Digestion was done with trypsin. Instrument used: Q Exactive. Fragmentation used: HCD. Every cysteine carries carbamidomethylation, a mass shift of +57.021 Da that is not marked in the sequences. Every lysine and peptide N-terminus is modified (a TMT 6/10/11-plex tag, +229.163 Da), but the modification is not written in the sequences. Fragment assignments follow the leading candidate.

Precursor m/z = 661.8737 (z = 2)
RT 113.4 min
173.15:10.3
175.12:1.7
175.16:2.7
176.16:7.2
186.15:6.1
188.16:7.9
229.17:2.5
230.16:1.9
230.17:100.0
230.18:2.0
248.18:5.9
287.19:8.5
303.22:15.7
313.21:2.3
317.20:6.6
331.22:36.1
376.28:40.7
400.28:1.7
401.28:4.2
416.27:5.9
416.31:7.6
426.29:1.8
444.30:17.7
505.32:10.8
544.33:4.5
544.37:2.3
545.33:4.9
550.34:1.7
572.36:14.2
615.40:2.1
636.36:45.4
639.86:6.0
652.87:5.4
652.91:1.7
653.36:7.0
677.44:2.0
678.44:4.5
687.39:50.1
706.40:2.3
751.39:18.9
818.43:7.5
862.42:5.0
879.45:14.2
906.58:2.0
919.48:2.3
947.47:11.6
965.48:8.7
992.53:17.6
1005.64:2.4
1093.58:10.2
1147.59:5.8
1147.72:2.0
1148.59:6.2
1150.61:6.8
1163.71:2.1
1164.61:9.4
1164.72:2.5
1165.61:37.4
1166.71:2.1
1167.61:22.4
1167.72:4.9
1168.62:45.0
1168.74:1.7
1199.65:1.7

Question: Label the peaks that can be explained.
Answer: 376.28 y1 | 505.32 y2 | 636.36 y3 | 751.39 y4 | 879.45 y5 | 992.53 y6 | 331.22 b1 | 444.30 b2 | 572.36 b3 | 687.39 b4 | 818.43 b5 | 947.47 b6 | 862.42 y5-NH3 | 426.29 b2-H2O | 303.22 a1 | 416.31 a2 | 544.37 a3 | 919.48 a6 | 652.87 precursor-H2O++ | 653.36 precursor-NH3++ | 230.17 intact tag

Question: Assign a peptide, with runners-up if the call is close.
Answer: TLQDMEK
Probability: 99%
Alternative assignments: none found